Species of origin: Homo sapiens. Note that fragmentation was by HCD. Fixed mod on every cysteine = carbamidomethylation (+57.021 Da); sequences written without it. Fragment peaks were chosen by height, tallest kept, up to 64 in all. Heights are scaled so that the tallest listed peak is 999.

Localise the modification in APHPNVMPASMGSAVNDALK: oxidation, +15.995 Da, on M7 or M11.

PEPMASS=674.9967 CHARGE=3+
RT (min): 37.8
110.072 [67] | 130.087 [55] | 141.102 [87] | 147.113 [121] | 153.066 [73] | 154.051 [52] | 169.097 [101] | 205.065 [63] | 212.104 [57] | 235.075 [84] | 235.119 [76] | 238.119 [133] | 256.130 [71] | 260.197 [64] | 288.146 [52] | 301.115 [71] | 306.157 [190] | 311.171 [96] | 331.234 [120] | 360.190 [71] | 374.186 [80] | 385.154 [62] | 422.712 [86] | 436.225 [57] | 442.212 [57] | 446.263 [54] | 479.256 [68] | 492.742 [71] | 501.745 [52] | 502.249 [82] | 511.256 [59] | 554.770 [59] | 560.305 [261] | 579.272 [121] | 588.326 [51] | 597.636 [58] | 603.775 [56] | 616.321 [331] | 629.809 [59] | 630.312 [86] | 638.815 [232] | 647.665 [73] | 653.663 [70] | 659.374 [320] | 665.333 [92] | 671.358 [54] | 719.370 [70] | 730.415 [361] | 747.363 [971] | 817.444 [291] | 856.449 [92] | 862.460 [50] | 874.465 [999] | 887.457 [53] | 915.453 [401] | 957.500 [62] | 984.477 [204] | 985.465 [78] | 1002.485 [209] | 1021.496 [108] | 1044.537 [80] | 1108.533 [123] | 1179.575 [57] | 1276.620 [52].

For y(13)++ at 638.815, b(7) at 747.363 and b(9) at 915.453, M11 gives a match and placement on M7 gives none. The answer is M11, corresponding to APHPNVMPASM[Oxidation]GSAVNDALK.

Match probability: 0.99
Peak annotations:
mz,ion
110.07,immonium H
130.09,y(1)-NH3
141.10,a(2)
147.11,y(1)
169.10,b(2)
205.07,int(M[Oxidation]G)
212.10,int(PN)
235.08,int(SM[Oxidation])
235.12,int(PH)
238.12,int(PAS-H2O)
256.13,int(PAS)
260.20,y(2)
288.15,b(3)-H2O
301.12,int(NDA)
306.16,b(3)
311.17,int(PNV)
331.23,y(3)
374.19,b(7)++
422.71,b(8)++
442.21,int(PNVM)
446.26,y(4)
479.26,y(10)-CH4SO++
492.74,b(10)-H2O++
501.75,b(10)++
502.25,y(10)-H2O++
511.26,y(10)++
554.77,y(11)++
560.31,y(5)
588.33,a(6)
603.78,b(12)++
616.32,b(6)
629.81,y(13)-H2O++
630.31,y(13)-H2O++ isotope
638.82,y(13)++
653.66,parent-CH4SO+++
659.37,y(6)
719.37,a(7)
730.42,y(7)
747.36,b(7)
817.44,y(8)
856.45,y(9)-H2O
874.47,y(9)
887.46,a(9)
915.45,b(9)
957.50,y(10)-CH4SO
984.48,b(10)-H2O
985.47,b(10)-NH3
1002.49,b(10)
1021.50,y(10)
1044.54,y(11)-CH4SO
1108.53,y(11)
1179.58,y(12)
1276.62,y(13)